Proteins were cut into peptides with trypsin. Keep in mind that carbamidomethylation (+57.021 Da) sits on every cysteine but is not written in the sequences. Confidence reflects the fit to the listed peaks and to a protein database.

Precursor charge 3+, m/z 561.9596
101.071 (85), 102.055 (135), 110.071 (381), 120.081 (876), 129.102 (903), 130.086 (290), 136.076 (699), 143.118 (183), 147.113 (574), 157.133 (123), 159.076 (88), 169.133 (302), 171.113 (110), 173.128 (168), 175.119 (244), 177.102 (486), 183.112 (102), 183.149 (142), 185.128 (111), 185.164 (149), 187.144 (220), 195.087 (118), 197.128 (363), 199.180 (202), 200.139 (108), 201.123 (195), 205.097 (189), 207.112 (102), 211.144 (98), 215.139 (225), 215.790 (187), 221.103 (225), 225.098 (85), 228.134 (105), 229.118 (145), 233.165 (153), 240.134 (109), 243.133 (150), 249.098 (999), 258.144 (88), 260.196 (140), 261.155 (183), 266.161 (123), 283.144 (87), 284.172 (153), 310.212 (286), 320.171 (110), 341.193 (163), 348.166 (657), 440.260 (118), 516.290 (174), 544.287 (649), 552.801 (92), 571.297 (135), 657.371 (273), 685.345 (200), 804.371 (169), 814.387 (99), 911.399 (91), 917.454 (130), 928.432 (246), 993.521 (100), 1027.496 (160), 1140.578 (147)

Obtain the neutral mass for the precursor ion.
Computed: 1682.857 Da. Method: (m/z − 1.00728) × 3.

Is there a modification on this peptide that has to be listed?
Yes, the following: cyclisation to pyroglutamate on the N-terminus.

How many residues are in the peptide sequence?
The peptide is 15 residues long.

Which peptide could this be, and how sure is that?
(-17.03)-QHVPVLVNENMVGHK
Chance of being right: 0.99
Alternatives: none

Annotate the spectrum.
immonium Q 101.071, immonium E 102.055, immonium H 110.071, y1-H2O 129.102, y1-NH3 130.086, y1 147.113, a2 221.103, b2 249.098, y2-H2O 266.161, y2 284.172, int. PVL 310.212, a3 320.171, y3 341.193, b3 348.166, y4 440.260, a5 516.290, b5 544.287, y5 571.297, b6 657.371, y6 685.345, y7 814.387, y8-NH3 911.399, y8 928.432, y9 1027.496, y10 1140.578

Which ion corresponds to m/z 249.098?
The peak at m/z 249.098 is the ion b2, which here means the first 2 residues (QH), charge 1+.

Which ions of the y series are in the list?
y1, y2, y3, y4, y5, y6, y7, y8, y9 and y10.